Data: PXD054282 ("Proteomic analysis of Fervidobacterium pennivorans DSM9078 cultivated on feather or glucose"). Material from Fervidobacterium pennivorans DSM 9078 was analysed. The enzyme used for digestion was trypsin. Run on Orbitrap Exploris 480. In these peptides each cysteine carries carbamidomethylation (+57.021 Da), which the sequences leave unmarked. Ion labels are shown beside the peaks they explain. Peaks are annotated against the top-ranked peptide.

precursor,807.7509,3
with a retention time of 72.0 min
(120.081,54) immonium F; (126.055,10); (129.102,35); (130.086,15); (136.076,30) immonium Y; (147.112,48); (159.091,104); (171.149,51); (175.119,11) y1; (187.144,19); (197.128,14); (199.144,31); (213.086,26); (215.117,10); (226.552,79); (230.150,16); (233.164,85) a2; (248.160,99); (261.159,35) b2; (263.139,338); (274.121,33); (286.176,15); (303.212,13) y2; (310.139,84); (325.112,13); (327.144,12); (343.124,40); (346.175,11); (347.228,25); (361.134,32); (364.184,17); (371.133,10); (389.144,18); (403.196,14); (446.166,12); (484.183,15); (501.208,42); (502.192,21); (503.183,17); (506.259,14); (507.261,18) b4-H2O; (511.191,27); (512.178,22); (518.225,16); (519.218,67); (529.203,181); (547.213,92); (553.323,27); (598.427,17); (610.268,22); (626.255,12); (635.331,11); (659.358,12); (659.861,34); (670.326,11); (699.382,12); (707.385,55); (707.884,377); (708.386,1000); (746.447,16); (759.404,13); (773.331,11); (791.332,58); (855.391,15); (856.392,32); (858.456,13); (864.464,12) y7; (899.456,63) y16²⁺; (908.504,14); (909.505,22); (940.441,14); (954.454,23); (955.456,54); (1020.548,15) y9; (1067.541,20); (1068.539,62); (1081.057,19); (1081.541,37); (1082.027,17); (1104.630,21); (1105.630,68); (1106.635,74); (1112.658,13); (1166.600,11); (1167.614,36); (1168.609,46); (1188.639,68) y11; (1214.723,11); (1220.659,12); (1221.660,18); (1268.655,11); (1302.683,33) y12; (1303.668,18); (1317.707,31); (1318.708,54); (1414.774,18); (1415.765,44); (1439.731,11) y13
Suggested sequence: FIYTVPNFHNPAGVTMSLEKR
Estimated confidence: 90%
Formula: C111H169N29O30S; Theoretical neutral mass: 2420.2311 Da; Mass error: -0.1 ppm; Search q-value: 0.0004